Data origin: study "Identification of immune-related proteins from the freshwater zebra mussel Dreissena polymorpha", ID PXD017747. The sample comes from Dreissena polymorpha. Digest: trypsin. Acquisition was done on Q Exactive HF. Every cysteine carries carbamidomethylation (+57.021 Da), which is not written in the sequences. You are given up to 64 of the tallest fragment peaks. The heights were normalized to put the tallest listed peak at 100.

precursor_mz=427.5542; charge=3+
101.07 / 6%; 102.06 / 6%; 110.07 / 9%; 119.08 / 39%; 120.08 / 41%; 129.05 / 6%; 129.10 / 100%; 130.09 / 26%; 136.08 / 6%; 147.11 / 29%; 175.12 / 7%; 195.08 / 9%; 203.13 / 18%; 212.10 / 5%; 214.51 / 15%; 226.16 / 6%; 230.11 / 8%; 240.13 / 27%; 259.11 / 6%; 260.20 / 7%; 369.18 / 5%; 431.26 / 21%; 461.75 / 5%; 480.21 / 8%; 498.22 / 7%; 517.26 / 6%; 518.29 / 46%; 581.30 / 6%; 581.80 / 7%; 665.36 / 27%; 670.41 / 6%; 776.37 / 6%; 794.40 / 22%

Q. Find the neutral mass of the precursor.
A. Take the m/z, subtract 1.00728, multiply what remains by 3, and you get 1279.641 Da.

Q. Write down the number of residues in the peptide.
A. 11 residues long.

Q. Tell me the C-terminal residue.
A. K, lysine.

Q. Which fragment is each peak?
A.
m/z 147.11: y1
m/z 260.20: y2
m/z 431.26: y4
m/z 518.29: y5
m/z 665.36: y6
m/z 794.40: y7
m/z 461.75: y8(2+)
m/z 230.11: b2
m/z 129.10: y1-H2O
m/z 130.09: y1-NH3
m/z 581.30: y10-H2O(2+)
m/z 581.80: y10-NH3(2+)
m/z 212.10: b2-H2O
m/z 259.11: internal SGN
m/z 101.07: imm(Q)
m/z 102.06: imm(E)
m/z 120.08: imm(F)

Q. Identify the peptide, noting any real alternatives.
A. TQEKEFSGNIK
Match confidence: 99%
Runners-up: nothing close

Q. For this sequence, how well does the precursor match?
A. Taking 427.5542 as the calculated m/z, the error equals 0.0 ppm.

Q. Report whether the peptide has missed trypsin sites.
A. Missed cleavages: 1; C-terminal to K4.

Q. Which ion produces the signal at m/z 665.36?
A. m/z 665.36 is identified as y6, representing the last 6 residues (FSGNIK), charge 1+.

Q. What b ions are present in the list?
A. b2.